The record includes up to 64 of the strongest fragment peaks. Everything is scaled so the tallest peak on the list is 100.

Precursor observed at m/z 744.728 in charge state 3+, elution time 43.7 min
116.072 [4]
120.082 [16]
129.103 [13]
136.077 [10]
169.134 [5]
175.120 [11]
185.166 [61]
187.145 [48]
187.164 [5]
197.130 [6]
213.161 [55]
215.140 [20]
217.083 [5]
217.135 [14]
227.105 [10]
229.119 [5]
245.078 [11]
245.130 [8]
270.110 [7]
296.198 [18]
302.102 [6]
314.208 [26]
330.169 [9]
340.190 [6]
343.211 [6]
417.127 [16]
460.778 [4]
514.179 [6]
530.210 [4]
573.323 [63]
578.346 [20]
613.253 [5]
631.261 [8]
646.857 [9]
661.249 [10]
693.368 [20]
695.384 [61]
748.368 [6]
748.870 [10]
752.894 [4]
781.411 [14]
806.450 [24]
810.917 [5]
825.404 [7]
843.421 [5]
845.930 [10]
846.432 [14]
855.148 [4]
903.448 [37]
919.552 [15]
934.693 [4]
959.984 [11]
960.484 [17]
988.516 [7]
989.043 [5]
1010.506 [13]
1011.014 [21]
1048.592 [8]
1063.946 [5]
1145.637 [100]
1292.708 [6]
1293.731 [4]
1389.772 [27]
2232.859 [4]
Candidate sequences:
#1 VLTIDEGDPFPEILDFQKR (prob. 99%)
Mods: none | Elemental formula: C102H158N24O32 | Share of listed intensity explained: 87% | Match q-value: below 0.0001 | Observed mass: 2231.162 Da
Fragment matches:
116.072 [4] unknown
120.082 [16] F immonium
129.103 [13] unknown
136.077 [10] unknown
169.134 [5] unknown
175.120 [11] y1
185.166 [61] a2
187.145 [48] internal-LT-28
187.164 [5] unknown
197.130 [6] internal-LT-18
213.161 [55] b2
215.140 [20] internal-LT
217.083 [5] internal-DE-28
217.135 [14] internal-PF-28
227.105 [10] internal-PE
229.119 [5] internal-ID
245.078 [11] internal-DE
245.130 [8] internal-PF
270.110 [7] internal-GDP
296.198 [18] b3-18
302.102 [6] internal-DEG
314.208 [26] b3
330.169 [9] internal-TID
340.190 [6] internal-PEI
343.211 [6] unknown
417.127 [16] internal-DEGD
460.778 [4] unknown
514.179 [6] unknown
530.210 [4] unknown
573.323 [63] y9^2
578.346 [20] y4
613.253 [5] unknown
631.261 [8] unknown
646.857 [9] y10^2
661.249 [10] unknown
693.368 [20] y5
695.384 [61] y11^2
748.368 [6] unknown
748.870 [10] unknown
752.894 [4] y12^2
781.411 [14] y13^2
806.450 [24] y6
810.917 [5] unknown
825.404 [7] b8-18
843.421 [5] b8
845.930 [10] y14^2
846.432 [14] y14^2 M+1
855.148 [4] unknown
903.448 [37] y15^2
919.552 [15] y7
934.693 [4] unknown
959.984 [11] y16^2
960.484 [17] y16^2 M+1
988.516 [7] unknown
989.043 [5] unknown
1010.506 [13] y17^2
1011.014 [21] y17^2 M+1
1048.592 [8] y8
1063.946 [5] unknown
1145.637 [100] y9
1292.708 [6] y10
1293.731 [4] unknown
1389.772 [27] y11
2232.859 [4] unknown

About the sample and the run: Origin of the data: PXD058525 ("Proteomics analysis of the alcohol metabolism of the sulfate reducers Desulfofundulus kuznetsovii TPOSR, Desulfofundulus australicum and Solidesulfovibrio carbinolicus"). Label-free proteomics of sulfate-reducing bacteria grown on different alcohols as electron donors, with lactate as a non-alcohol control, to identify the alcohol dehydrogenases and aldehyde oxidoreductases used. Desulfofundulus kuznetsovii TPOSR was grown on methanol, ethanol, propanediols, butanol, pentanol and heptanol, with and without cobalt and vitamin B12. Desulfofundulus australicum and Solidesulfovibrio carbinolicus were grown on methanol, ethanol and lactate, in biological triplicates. For digestion, trypsin was used. The instrument was Orbitrap Exploris 480, and the fragmentation method was HCD.